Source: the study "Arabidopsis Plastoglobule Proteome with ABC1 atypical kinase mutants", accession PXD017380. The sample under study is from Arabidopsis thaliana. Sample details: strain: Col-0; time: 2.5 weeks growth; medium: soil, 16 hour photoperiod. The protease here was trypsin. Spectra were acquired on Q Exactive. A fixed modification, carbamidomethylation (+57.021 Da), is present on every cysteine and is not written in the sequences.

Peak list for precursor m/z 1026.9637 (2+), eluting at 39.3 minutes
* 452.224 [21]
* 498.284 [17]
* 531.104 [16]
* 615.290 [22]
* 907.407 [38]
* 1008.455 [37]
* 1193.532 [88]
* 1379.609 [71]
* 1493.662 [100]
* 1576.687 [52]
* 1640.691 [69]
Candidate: DALIM(ox)NWNATYEYYNR
Estimated confidence: 99%
Elemental formula: C92H129N23O29S
Mass error: +4.0 ppm
Intensity explained: 94%
Cleavages seen: 8 of 15
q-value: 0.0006
Order taken from the database: D1-I4, N8-A9, Y11-E12, Y14-R16
Ions assigned: 452.224 = y3 | 615.290 = y4 | 907.407 = y6 | 1008.455 = y7 | 1193.532 = y9 | 1379.609 = y10 | 1493.662 = y11 | 1640.691 = y12 | 1576.687 = y12-CH4SO